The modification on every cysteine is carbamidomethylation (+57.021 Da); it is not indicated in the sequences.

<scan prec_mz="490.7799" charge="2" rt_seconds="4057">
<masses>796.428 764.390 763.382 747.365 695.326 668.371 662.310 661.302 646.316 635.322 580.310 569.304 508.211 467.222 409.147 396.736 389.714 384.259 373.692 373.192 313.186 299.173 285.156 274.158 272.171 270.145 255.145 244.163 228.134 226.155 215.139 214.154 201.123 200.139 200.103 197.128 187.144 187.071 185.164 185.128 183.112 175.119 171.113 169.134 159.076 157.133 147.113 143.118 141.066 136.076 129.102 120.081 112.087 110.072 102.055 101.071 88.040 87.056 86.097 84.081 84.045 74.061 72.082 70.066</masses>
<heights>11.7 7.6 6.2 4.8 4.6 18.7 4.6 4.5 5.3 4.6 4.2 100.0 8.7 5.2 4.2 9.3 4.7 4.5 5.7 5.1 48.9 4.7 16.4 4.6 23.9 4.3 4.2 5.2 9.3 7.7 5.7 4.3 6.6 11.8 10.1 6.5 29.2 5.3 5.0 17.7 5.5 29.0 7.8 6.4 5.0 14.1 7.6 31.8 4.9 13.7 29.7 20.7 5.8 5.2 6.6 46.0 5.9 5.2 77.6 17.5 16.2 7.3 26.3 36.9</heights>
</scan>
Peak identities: y_5 at 569.304, imm(L/I) at 86.097, b_3 at 313.186, imm(Q) at 101.071, imm(P) at 70.066, y_1 at 175.119, imm(V) at 72.082, y_2 at 272.171, y_6 at 668.371, b_2 at 185.128, y_5^2+ at 285.156, imm(E-H2O) at 84.045, a_2 at 157.133, internal QV-CO at 200.139, y_7 at 796.428, internal AQ at 200.103, internal QV at 228.134, imm(E) at 102.055, internal VP at 197.128, internal VP-CO at 169.134, imm(R-NH3) at 112.087, internal AQV at 299.173, y_7-H2O^2+ at 389.714, y_2-NH3 at 255.145
Sequence: IAQVPAEPR
Posterior probability: 99%
Next best: -
Calculated monoisotopic mass: 979.5451 Da
Error: +0.2 ppm
Observed mass: 979.545 Da
Residues whose order the peaks leave open: I1-A2, P5-E7

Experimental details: Conditions of this sample: organism: Synechococcus; treatment: uninfected. Protease used: trypsin. Measured on Q Exactive (HCD).